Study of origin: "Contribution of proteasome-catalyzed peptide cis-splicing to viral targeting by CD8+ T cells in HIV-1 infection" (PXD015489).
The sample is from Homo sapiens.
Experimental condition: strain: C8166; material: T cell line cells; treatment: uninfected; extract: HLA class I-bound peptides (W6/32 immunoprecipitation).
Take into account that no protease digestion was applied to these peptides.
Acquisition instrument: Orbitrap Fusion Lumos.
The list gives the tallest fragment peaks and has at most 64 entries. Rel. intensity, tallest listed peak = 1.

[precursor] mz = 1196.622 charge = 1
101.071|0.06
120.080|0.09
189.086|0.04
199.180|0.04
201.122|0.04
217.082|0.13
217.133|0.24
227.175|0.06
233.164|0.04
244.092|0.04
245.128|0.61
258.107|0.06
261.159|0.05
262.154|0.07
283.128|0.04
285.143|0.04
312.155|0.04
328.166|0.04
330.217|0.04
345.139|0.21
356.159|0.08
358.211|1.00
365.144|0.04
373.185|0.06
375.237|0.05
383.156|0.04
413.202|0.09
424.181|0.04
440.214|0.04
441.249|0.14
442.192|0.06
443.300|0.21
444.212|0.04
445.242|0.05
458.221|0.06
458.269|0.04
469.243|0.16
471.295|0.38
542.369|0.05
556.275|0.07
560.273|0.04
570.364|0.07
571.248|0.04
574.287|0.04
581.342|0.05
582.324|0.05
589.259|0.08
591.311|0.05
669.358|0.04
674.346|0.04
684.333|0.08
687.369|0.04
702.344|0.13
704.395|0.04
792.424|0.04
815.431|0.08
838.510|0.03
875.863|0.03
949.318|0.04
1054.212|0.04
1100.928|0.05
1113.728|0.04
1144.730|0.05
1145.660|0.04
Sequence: SEQPFLLVTY [very strong, 99%]
Modifications: none
Chemical formula: C57H85N11O17
Calculated monoisotopic mass: 1195.6125 Da
Explained intensity: 18%
Bond coverage: 7 of 9
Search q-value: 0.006
Protein: Dehydrogenase/reductase SDR family member 7 (DHRS7, Q9Y394)
Species: Homo sapiens
Observed mass: 1195.615 Da
Order not shown by the fragments: S1-E2, T9-Y10
Explained peaks: Imm-Q at 101.071; Imm-F at 120.080; a2 at 189.086; b2 at 217.082; y2 at 283.128; b3 at 345.139; b4 at 442.192; b5-H2O at 571.248; b5 at 589.259; a6 at 674.346; b6-H2O at 684.333; b6 at 702.344; b7 at 815.431